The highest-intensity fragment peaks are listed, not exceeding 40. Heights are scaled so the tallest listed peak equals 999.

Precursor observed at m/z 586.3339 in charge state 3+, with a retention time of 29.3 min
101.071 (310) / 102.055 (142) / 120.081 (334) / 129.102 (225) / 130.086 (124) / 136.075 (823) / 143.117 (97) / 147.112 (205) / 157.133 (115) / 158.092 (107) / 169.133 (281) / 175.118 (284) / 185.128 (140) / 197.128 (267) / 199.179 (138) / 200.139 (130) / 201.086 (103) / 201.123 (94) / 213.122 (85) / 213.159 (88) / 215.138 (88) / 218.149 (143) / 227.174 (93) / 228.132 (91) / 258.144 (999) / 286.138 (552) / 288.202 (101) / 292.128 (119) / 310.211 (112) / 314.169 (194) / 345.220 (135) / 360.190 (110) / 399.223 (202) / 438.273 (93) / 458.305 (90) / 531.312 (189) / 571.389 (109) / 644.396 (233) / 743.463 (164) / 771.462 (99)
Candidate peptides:
#1 (+57.02)-DILPVYQQVLAELAK 70%
Interpreted peaks:
101.07 → immonium Q
102.06 → immonium E
129.10 → y1-H2O
130.09 → y1-NH3
136.08 → immonium Y
147.11 → y1
157.13 → LA-CO internal
169.13 → PV-CO internal
185.13 → LA internal
197.13 → PV internal
199.18 → IL-CO internal
200.14 → y2-H2O
201.09 → AE internal
201.12 → y2-NH3
213.16 → VL internal
218.15 → y2
227.17 → IL internal
228.13 → QV internal
258.14 → a2
286.14 → b2
292.13 → YQ internal
310.21 → LPV internal
314.17 → LAE internal
360.19 → PVY internal
399.22 → b3
531.31 → y5
644.40 → y6
743.46 → y7

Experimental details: The peptides come from proteins digested with trypsin. Spectra were recorded on Q Exactive HF using HCD fragmentation.